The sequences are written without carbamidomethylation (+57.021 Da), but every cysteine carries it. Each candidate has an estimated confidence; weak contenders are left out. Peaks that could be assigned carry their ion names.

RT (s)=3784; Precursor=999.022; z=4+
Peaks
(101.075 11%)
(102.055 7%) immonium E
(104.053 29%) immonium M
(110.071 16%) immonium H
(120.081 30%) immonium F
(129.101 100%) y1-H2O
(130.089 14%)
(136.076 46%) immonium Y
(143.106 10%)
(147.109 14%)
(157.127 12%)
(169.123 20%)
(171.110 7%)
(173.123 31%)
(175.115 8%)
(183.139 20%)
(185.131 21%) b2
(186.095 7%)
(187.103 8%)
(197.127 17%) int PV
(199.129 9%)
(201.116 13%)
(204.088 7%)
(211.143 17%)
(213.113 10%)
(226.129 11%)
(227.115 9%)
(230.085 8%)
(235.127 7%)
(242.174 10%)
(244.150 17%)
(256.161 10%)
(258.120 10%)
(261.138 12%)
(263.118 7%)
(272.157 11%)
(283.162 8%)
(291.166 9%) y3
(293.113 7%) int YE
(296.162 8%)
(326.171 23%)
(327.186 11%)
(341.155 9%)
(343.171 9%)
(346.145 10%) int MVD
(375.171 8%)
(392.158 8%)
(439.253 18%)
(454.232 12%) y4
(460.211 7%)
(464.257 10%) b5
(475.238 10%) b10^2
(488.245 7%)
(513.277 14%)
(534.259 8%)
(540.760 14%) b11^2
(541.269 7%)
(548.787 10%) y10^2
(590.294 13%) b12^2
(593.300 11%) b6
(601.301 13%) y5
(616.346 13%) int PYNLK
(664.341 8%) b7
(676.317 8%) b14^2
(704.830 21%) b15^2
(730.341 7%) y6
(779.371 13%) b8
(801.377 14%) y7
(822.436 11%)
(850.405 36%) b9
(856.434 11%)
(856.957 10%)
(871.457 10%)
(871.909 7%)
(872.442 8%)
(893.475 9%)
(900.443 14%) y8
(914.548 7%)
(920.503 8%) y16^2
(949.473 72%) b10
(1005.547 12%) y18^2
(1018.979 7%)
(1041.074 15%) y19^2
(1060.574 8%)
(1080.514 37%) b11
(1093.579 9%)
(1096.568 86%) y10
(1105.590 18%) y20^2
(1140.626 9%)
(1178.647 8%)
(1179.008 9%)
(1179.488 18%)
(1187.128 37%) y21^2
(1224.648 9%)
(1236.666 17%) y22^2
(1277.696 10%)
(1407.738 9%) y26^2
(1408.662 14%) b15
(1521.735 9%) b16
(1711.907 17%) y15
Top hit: AIAAHEADAVMVDGGLVYEAGLKPYNLKPVVAEFYGSK - 0.99
Modifications: none
Calculated monoisotopic mass: 3992.0394 Da
Cleavages seen: 25 of 37
Observed mass: 3992.059 Da

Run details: The digesting enzyme was trypsin. MS instrument: Q Exactive HF-X.